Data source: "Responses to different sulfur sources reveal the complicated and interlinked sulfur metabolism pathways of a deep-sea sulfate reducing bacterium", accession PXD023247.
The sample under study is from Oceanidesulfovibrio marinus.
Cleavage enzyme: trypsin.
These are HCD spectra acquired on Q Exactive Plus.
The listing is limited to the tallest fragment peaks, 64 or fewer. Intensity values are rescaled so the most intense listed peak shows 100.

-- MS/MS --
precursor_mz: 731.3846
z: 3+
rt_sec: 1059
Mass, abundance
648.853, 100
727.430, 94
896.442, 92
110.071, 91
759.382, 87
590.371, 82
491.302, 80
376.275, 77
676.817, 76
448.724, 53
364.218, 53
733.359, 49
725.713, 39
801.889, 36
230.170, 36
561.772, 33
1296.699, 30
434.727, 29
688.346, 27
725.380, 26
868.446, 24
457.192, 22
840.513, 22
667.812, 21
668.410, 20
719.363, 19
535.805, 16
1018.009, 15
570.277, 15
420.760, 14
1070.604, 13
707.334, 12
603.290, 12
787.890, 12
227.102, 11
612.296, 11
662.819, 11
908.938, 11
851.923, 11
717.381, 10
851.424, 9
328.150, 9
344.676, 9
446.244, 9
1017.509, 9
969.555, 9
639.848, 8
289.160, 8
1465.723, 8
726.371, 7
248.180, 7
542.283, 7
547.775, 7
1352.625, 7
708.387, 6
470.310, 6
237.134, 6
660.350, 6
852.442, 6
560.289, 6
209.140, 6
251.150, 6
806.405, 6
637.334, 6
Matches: {"(tmt)-SENQAHPETEIHVDK(tmt)": "99%"}
Chemical formula: C88[13C]8H152N24[15N]2O32 | Calculated monoisotopic mass: 2191.1275 Da | Bonds covered: 12 of 14 | Observed mass: 2191.132 Da | Residues the ladder does not order: S1-E2, P7-E8
What each peak is: y9++ at 648.853; y4 at 727.430; b6 at 896.442; imm. H at 110.071; b5 at 759.382; y3 at 590.371; y2 at 491.302; y1 at 376.275; b10++ at 676.817; b6++ at 448.724; y4++ at 364.218; b11++ at 733.359; prec-NH3+++ at 725.713; b12++ at 801.889; tag ion at 230.170; b8++ at 561.772; y9 at 1296.699; b4 at 688.346; prec-H2O+++ at 725.380; a6 at 868.446; internal PETE at 457.192; y5 at 840.513; b10-H2O++ at 667.812; y7++ at 535.805; internal PETEI at 570.277; y5++ at 420.760; y7 at 1070.604; internal PETEIH at 707.334; b9-H2O++ at 603.290; internal PE at 227.102; b9++ at 612.296; b14++ at 908.938; b13++ M+1 at 851.923; y10++ at 717.381; b13++ at 851.424; internal PET at 328.150; b2 at 446.244; y6 at 969.555; y9-H2O++ at 639.848; b11 at 1465.723; b3-H2O at 542.283; b10 at 1352.625; internal HV at 237.134; a4 at 660.350; b3 at 560.289; internal HV-CO at 209.140; internal IH at 251.150